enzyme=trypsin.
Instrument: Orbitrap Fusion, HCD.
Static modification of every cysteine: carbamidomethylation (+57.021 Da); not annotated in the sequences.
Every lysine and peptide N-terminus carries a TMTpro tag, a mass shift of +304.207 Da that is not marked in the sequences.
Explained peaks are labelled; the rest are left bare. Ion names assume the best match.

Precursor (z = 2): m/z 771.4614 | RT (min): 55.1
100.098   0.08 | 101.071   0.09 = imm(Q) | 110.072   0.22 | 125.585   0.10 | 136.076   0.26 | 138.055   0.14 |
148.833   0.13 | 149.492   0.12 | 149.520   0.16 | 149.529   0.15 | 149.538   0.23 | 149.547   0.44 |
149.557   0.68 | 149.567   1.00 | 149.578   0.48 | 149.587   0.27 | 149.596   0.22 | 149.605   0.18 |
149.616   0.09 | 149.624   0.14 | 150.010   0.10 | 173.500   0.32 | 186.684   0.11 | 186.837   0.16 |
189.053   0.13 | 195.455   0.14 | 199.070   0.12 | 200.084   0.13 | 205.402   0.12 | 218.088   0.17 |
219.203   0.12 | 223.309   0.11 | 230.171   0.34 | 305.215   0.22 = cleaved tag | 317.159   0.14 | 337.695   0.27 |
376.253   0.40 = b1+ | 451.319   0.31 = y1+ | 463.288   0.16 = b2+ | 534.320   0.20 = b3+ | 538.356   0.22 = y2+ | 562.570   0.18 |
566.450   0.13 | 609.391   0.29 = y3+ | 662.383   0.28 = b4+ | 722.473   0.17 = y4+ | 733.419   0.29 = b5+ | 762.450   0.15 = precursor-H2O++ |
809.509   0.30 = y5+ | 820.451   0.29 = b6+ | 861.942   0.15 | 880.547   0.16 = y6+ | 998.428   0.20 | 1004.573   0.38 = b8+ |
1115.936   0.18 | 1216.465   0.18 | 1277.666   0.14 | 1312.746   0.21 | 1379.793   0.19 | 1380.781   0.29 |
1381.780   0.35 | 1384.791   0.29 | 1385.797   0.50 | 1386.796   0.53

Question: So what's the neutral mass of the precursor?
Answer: Computed: 1540.908 Da. Method: (m/z − 1.00728) × 2.

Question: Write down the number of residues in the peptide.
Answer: Length: 10 residues.

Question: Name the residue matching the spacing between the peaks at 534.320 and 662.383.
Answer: The interval measures 128.063 and matches glutamine (Q), residue mass 128.059.

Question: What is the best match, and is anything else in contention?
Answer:
1. ASAQASLASK: near certain

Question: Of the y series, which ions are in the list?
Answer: y1, y2, y3, y4, y5 and y6.

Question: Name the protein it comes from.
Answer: Pericentriolar material 1 protein (Pcm1, Q9R0L6), residues 1279 to 1288.

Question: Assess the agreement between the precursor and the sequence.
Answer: By calculation the m/z is 771.4608, which means an error of +0.8 ppm.

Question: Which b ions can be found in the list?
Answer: b1, b2, b3, b4, b5, b6 and b8.